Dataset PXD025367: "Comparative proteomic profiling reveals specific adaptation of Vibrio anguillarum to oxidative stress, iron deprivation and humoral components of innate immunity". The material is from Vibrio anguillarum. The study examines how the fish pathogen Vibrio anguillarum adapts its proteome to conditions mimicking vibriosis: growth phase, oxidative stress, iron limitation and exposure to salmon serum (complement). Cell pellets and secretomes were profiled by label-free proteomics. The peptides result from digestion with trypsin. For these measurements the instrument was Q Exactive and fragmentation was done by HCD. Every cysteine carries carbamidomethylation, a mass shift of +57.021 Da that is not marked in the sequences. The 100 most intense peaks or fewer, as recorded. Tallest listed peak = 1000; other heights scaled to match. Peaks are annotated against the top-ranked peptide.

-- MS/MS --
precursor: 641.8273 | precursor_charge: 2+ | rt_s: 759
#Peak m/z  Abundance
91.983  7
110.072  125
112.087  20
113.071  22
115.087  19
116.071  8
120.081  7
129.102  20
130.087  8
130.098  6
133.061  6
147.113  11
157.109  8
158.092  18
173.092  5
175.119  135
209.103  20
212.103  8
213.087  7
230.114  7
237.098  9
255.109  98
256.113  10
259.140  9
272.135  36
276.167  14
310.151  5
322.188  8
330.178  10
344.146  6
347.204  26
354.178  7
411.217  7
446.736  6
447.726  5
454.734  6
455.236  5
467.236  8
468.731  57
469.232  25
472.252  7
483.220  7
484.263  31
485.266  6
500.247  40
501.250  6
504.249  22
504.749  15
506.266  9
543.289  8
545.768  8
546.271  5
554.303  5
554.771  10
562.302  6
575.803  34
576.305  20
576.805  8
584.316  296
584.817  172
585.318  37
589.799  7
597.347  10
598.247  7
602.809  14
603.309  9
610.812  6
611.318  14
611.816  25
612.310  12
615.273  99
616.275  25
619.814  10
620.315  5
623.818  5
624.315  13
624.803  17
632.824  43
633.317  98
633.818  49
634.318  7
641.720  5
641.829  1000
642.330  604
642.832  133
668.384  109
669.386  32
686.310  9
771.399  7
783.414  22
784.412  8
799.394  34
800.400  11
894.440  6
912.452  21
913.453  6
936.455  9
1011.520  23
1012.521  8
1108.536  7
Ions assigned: [(641.829, "precursor++"), (642.330, "precursor++ M+1"), (584.316, "y10++"), (584.817, "y10++ M+1"), (175.119, "y1"), (642.832, "precursor++ M+2"), (110.072, "imm H"), (668.384, "y6"), (615.273, "b5"), (633.317, "precursor-NH3++"), (255.109, "b2-NH3"), (468.731, "b8++"), (633.818, "precursor-NH3++ M+1"), (632.824, "precursor-H2O++"), (500.247, "b4"), (585.318, "y10++ M+2"), (272.135, "b2"), (575.803, "y10-NH3++"), (799.394, "b7"), (669.386, "y6 M+1"), (484.263, "y4"), (347.204, "y3"), (469.232, "b8++ M+1"), (616.275, "b5 M+1"), (1011.520, "y9"), (783.414, "y7"), (504.249, "b9++"), (912.452, "y8"), (576.305, "y10-NH3++ M+1"), (112.087, "imm R-NH3"), (209.103, "int. HA"), (158.092, "y1-NH3"), (504.749, "b9++ M+1"), (276.167, "y2"), (800.400, "b7 M+1"), (256.113, "b2-NH3 M+1"), (330.178, "y3-NH3"), (597.347, "y5"), (554.771, "b10++"), (506.266, "y9++"), (936.455, "b8"), (686.310, "b6"), (259.140, "y2-NH3"), (322.188, "int. ALH"), (467.236, "y4-NH3"), (1012.521, "y9 M+1"), (545.768, "b10-H2O++"), (576.805, "y10-NH3++ M+2"), (784.412, "y7 M+1"), (157.109, "y1-H2O"), (472.252, "a4"), (354.178, "b3-NH3"), (598.247, "b5-NH3"), (634.318, "precursor-NH3++ M+2"), (483.220, "b4-NH3"), (771.399, "a7"), (1108.536, "b10"), (501.250, "b4 M+1"), (913.453, "y8 M+1"), (344.146, "int. VED"), (485.266, "y4 M+1"), (894.440, "y8-H2O"), (173.092, "int. AT"), (546.271, "b10-H2O++ M+1"), (310.151, "int. HAT"), (447.726, "y8-H2O++")]
Possible peptides:
- DRVEDALHATR (confident)
Mods: none | Explained intensity: 92% | Protein: Chaperonin GroEL (groL, A0ABD4KMS5) | Position in protein: 394-404 | Neutral mass: 1281.640 Da | Order not fixed by the main ion series: none